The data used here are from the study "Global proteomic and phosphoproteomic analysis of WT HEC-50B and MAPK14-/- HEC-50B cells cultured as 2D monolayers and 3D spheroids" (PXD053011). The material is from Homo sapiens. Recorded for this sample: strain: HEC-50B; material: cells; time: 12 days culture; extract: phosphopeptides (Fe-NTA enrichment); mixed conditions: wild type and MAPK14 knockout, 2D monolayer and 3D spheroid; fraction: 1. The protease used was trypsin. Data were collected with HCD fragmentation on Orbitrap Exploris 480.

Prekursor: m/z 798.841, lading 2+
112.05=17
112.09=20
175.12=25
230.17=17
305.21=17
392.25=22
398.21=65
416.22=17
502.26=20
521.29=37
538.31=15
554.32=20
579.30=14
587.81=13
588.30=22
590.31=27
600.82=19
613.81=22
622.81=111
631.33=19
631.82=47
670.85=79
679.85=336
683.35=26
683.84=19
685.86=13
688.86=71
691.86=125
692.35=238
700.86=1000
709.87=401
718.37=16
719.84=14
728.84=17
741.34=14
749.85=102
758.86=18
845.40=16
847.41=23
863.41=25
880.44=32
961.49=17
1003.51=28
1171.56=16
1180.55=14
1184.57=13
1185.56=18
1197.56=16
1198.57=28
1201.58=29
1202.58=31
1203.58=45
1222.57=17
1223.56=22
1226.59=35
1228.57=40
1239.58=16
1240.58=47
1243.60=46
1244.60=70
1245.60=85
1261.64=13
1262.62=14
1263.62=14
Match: [TMTpro]-SES[Phospho]QERPGS[Phospho]R (90%)
Modifications: a TMTpro tag on the N-terminus, phosphorylation on S3 and phosphorylation on S9; Elemental formula: C51[13C]7H100N18[15N]2O28P2; Share of listed intensity explained: 13%; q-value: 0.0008; From protein: La-related protein 1B (LARP1B, Q659C4)
Fragment annotation:
112.05=17 ?
112.09=20 immonium R-NH3
175.12=25 y1
230.17=17 ?
305.21=17 cleaved tag
392.25=22 b1
398.21=65 y4-H3PO4
416.22=17 ?
502.26=20 b6-H3PO4++
521.29=37 b2
538.31=15 ?
554.32=20 y5-H3PO4
579.30=14 b8-H3PO4++
587.81=13 ?
588.30=22 ?
590.31=27 b3-H3PO4
600.82=19 ?
613.81=22 ?
622.81=111 ?
631.33=19 ?
631.82=47 ?
670.85=79 ?
679.85=336 ?
683.35=26 y6-H3PO4
683.84=19 ?
685.86=13 ?
688.86=71 ?
691.86=125 ?
692.35=238 ?
700.86=1000 ?
709.87=401 ?
718.37=16 b4-H3PO4
719.84=14 ?
728.84=17 ?
741.34=14 ?
749.85=102 p-H3PO4++
758.86=18 ?
845.40=16 ?
847.41=23 b5-H3PO4
863.41=25 ?
880.44=32 ?
961.49=17 ?
1003.51=28 b6-H3PO4
1171.56=16 ?
1180.55=14 b7-H2O
1184.57=13 ?
1185.56=18 ?
1197.56=16 ?
1198.57=28 b7
1201.58=29 ?
1202.58=31 ?
1203.58=45 ?
1222.57=17 ?
1223.56=22 ?
1226.59=35 ?
1228.57=40 ?
1239.58=16 ?
1240.58=47 ?
1243.60=46 ?
1244.60=70 ?
1245.60=85 ?
1261.64=13 ?
1262.62=14 ?
1263.62=14 ?